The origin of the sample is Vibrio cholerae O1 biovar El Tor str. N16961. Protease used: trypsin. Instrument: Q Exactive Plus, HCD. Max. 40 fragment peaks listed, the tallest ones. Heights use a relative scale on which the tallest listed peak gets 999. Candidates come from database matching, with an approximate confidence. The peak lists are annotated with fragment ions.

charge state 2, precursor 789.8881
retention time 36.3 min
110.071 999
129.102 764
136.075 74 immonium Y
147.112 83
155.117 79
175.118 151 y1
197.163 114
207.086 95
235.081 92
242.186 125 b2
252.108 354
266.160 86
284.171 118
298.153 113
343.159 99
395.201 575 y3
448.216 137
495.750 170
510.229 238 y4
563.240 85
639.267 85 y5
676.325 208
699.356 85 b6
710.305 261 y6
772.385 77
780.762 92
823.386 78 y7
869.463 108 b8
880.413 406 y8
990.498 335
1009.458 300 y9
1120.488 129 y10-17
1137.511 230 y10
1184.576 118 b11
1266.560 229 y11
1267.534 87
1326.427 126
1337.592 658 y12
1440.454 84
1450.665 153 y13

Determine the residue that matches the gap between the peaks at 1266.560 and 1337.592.
The distance between the peaks is 71.032, which fits the residue mass of alanine (A), 71.037.

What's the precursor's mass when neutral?
It is 1577.762 Da, since (m/z − 1.00728) × 2 gives that value.

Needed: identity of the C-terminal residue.
Arginine [R].

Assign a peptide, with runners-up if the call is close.
KIAEQEGIAEN(deam)GYR
Confidence: 0.99

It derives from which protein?
Hit family protein (VC_1897, Q9KQV1), residues 71 to 84.

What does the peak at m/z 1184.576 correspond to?
m/z 1184.576 is due to b11, that is, the first 11 residues (KIAEQEGIAEN), charge 1+.

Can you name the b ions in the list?
b2, b6, b8 and b11.